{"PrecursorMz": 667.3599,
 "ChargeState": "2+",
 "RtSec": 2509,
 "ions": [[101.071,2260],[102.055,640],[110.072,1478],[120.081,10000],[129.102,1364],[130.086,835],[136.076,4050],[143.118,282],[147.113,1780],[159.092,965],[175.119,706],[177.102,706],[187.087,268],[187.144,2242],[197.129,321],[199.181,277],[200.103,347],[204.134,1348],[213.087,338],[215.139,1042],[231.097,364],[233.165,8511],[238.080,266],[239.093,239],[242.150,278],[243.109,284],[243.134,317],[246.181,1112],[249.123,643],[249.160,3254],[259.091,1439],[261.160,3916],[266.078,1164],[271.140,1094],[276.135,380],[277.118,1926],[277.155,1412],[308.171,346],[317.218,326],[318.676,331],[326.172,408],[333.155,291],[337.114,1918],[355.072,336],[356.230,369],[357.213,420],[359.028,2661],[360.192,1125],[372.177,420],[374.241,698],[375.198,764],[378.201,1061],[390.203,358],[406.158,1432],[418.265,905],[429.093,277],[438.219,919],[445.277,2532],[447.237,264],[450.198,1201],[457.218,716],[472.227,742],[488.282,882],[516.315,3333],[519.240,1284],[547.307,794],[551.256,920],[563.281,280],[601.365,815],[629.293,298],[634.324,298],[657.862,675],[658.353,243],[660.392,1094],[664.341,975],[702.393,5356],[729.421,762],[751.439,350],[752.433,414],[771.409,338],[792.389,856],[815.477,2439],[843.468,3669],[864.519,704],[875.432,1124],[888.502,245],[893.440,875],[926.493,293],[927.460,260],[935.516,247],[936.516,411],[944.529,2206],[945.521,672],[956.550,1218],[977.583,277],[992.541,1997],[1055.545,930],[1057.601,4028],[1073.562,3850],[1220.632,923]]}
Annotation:
m/z 147.113: y1 +K
m/z 246.181: y2 +V
m/z 374.241: y3 +Q
m/z 445.277: y4 +A
m/z 516.315: y5 +A
m/z 702.393: y6 +W
m/z 815.477: y7 +L
m/z 1073.562: y9 +EE
m/z 1220.632: y10 +F
m/z 261.160: b2 +LF
m/z 390.203: b3 +E
m/z 519.240: b4 +E
m/z 129.102: y1-H2O
m/z 130.086: y1-NH3
m/z 356.230: y3-H2O
m/z 357.213: y3-NH3
m/z 1055.545: y9-H2O
m/z 233.165: a2
m/z 658.353: prec-H2O^2+
m/z 200.103: int(AQ)
m/z 215.139: int(EL-CO)
m/z 231.097: int(EE-CO)
m/z 243.134: int(EL)
m/z 249.123: int(FE-CO)
m/z 259.091: int(EE)
m/z 271.140: int(AAQ)
m/z 277.118: int(FE)
m/z 372.177: int(EEL)
m/z 406.158: int(FEE)
m/z 457.218: int(WAAQ)
m/z 101.071: Q immonium
m/z 102.055: E immonium
m/z 120.081: F immonium
m/z 159.092: W immonium
Top hit: LFEELWAAQVK
Confidence in the match: 99%
Calculated monoisotopic mass: 1332.7078 Da | Mass error: -1.9 ppm | Share of listed intensity explained: 51% | Bonds covered: 10 of 10 | Residues whose order the peaks leave open: none

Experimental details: The sample material stems from Homo sapiens. Frag. method: HCD.